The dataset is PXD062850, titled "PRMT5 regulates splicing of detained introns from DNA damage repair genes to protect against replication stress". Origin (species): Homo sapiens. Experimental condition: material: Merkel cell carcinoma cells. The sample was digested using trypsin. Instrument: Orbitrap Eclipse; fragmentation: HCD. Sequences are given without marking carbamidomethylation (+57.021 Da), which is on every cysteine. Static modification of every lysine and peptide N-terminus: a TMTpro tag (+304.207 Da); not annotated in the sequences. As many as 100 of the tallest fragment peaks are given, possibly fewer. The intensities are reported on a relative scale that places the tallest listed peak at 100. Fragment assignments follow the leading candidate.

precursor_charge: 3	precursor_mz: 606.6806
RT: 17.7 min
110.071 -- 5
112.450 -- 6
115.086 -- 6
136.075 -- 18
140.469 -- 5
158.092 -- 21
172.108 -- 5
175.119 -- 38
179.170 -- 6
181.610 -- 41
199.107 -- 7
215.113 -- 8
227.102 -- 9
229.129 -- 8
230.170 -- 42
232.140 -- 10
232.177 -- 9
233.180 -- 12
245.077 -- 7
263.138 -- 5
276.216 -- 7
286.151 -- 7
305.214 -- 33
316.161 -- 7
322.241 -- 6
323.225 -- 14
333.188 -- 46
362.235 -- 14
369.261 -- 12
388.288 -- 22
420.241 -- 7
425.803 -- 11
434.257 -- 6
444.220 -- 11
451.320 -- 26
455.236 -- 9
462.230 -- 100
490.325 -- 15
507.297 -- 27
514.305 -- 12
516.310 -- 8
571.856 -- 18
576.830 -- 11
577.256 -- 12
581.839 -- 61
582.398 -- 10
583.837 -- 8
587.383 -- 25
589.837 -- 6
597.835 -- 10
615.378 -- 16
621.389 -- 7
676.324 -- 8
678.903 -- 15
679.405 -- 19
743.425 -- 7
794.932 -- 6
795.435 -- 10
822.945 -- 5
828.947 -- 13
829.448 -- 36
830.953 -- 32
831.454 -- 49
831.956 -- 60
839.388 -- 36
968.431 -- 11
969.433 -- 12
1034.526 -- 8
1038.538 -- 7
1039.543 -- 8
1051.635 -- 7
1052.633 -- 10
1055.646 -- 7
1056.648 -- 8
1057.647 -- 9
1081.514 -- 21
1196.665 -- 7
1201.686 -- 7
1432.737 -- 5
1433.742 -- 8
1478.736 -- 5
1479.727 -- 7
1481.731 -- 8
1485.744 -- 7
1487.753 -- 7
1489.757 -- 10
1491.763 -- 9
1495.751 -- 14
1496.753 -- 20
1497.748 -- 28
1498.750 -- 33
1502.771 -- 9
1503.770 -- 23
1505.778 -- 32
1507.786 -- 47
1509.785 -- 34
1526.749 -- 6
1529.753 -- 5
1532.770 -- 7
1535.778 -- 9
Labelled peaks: 175.119 y1 | 232.140 y2 | 333.188 y3 | 462.230 y4 | 577.256 y5 | 676.324 y6 | 839.388 y7 | 968.431 y8 | 1081.514 y9 | 369.261 b1²⁺ | 425.803 b2²⁺ | 490.325 b3²⁺ | 571.856 b4²⁺ | 621.389 b5²⁺ | 678.903 b6²⁺ | 743.425 b7²⁺ | 158.092 y1-NH3 | 215.113 y2-NH3 | 316.161 y3-NH3 | 444.220 y4-H2O | 136.075 imm. Y | 305.214 whole tag | 679.405 b6²⁺ isotope | 969.433 y8 isotope
Candidate: KIEYVDETGR (very high)
Modified residues: only the fixed ones
Elemental formula: C68[13C]14H134N16[15N]4O25
Mass error: +1.1 ppm
Explained intensity: 31%
Bonds covered: 9 of 9
Protein match: U4/U6.U5 tri-snRNP-associated protein 1 (SART1, O43290)
Position in protein: 709-718
Measured neutral mass: 1817.020 Da